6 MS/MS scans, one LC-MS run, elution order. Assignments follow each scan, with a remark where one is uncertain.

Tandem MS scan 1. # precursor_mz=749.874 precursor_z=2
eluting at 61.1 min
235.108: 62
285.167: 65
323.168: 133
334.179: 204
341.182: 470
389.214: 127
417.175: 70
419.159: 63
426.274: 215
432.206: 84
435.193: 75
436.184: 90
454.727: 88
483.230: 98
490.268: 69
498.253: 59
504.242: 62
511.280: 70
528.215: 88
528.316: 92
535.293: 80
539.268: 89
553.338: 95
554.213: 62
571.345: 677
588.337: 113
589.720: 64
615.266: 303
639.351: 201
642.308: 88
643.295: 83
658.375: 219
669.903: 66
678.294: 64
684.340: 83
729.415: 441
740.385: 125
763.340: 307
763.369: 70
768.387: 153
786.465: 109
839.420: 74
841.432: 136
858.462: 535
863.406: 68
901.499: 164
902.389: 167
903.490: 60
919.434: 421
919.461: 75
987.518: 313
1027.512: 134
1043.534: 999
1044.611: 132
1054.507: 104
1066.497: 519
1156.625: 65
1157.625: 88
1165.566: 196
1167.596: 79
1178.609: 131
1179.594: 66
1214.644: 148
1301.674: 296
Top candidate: AYVVFGVMQDNQK
Estimated confidence: secure, 99%
Modifications: none; Explained intensity: 18%
Peak annotations: 235.108 -> b2 | 334.179 -> b3 | 389.214 -> y3 | 504.242 -> y4 | 763.340 -> y6 | 919.434 -> y8 | 1066.497 -> y9 | 1165.566 -> y10

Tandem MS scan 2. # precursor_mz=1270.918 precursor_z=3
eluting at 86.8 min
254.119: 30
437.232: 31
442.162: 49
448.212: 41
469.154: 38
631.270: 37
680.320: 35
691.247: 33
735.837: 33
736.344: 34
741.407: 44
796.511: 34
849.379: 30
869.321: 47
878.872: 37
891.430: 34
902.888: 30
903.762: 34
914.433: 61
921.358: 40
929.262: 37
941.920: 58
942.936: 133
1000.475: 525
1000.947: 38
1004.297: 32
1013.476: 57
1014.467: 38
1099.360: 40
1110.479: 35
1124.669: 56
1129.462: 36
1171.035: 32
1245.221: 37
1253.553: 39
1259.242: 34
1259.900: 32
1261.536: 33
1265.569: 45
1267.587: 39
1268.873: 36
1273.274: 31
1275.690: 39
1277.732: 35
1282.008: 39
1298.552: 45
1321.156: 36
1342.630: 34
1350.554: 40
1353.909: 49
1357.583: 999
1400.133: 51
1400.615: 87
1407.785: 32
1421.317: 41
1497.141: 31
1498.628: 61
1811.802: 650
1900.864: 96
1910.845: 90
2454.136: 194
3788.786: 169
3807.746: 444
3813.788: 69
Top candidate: LGLGIDDDDVPTEEATSTAVPDEIPPLEGDGEDDASR
Estimated confidence: uncertain, 60%
Peak annotations: 448.212 -> y4 | 735.837 -> y14++ | 736.344 -> y14++ isotope | 921.358 -> y9 | 1013.476 -> b10 | 1357.583 -> y13 | 1811.802 -> y17 | 1900.864 -> b19 | 1910.845 -> y18 | 2454.136 -> b24

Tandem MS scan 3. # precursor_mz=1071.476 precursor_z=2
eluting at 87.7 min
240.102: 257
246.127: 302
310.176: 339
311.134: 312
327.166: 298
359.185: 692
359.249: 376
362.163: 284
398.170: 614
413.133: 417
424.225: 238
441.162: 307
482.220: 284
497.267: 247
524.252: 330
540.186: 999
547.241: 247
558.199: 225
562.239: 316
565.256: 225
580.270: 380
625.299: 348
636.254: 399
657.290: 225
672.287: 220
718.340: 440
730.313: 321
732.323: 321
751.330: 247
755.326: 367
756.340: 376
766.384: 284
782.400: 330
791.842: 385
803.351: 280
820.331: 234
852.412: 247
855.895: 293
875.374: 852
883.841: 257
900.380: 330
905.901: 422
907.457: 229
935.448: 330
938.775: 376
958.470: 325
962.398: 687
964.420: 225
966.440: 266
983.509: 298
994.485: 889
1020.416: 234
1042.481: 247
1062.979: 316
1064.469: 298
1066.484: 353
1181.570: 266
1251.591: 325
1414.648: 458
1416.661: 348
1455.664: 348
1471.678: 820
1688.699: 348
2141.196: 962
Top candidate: [Gln->pyro-Glu]-QQASC[Carbamidomethyl]LGFSGEPDFLYDPK
Estimated confidence: secure, 99%
Modifications: cyclisation to pyroglutamate on the N-terminus and carbamidomethylation on C5; Explained intensity: 32%
Peak annotations: 240.102 -> b2 | 311.134 -> b3 | 398.170 -> b4 | 424.225 -> FLY internal | 540.186 -> b5-H2O | 558.199 -> b5 | 625.299 -> y11-H2O++ | 751.330 -> PDFLYD internal | 782.400 -> y6 | 875.374 -> b8 | 962.398 -> b9 | 994.485 -> y8 | 1062.979 -> p-NH3++ | 1414.648 -> y12 | 1471.678 -> y13

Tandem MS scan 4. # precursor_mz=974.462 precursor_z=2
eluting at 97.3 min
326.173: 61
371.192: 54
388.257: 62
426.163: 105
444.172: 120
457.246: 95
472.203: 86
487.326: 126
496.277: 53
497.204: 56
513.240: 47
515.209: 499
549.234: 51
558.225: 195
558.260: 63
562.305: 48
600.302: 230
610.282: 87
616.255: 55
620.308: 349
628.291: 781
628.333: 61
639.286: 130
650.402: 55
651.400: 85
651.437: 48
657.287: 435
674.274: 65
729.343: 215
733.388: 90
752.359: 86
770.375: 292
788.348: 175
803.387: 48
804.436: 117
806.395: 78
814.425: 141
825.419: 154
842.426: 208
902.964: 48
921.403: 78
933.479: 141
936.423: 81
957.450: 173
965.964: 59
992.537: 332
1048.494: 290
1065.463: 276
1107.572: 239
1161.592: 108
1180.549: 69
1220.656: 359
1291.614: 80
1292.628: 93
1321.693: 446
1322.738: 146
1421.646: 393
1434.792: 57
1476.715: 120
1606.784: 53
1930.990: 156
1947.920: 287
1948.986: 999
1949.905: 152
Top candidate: GDGIESDIIDEAIYYFK
Estimated confidence: probable, 90%
Modifications: none; Explained intensity: 17%; Protein match: Actin-related protein 2/3 complex subunit 3 (arpc3, A0A8C9YEY4)
Peak annotations: 457.246 -> y3 | 472.203 -> b5 | 620.308 -> y4 | 674.274 -> b7 | 733.388 -> y5 | 803.387 -> y13++ | 804.436 -> y6 | 933.479 -> y7 | 965.964 -> p-NH3++ | 1048.494 -> y8 | 1161.592 -> y9 | 1476.715 -> y12 | 1947.920 -> p
Probably co-isolated: AGEADAITLDGGDIYVAGLK, 2+, precursor 974.99. Ions: 388.257 -> y4 | 444.172 -> b5 | 487.326 -> y5 | 515.209 -> b6 | 628.291 -> b7 | 729.343 -> b8 | 842.426 -> b9 | 957.450 -> b10 | 992.537 -> y10 | 1107.572 -> y11 | 1220.656 -> y12 | 1321.693 -> y13 | 1434.792 -> y14

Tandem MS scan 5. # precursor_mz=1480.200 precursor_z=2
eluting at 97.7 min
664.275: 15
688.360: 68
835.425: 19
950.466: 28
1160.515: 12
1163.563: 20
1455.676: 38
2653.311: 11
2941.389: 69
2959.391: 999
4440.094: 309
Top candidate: FC[Carbamidomethyl]QLDNTWLQVVYENVDFPTSDIR
Estimated confidence: probable, 90%
Modifications: carbamidomethylation on C2; Explained intensity: 75%
Peak annotations: 664.275 -> b5 | 688.360 -> y6 | 835.425 -> y7 | 950.466 -> y8 | 1160.515 -> b9-H2O | 1163.563 -> y10 | 1455.676 -> y12 | 2959.391 -> p

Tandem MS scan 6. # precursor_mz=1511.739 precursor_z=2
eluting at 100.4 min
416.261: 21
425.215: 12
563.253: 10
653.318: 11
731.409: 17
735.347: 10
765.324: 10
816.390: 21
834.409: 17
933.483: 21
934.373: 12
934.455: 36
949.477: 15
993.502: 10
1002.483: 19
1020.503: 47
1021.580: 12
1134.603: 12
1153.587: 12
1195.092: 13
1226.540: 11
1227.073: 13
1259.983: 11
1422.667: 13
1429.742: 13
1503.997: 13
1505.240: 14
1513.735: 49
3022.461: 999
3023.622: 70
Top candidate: ANAVDYSIVSPPTLDC[Carbamidomethyl]WLMSAESVLQR
Estimated confidence: uncertain, 60%
Peak annotations: 416.261 -> y3 | 731.409 -> y6 | 816.390 -> b8-H2O | 834.409 -> b8 | 933.483 -> b9 | 1002.483 -> b10-H2O | 1020.503 -> b10 | 1195.092 -> y21++ | 3022.461 -> p

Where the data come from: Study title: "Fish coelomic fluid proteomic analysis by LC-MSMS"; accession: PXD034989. The study characterises the proteome of rainbow trout coelomic fluid and looks for proteins that explain why salmonid eggs stay viable after ovulation. Coelomic fluid from three salmonid species was compared with ovarian fluid from non-salmonid fishes. Rainbow trout coelomic fluid was also fractionated by gel filtration and anion exchange, and the fractions that preserved egg viability were analysed. Proteolysis: trypsin. Analysis was carried out on timsTOF Pro.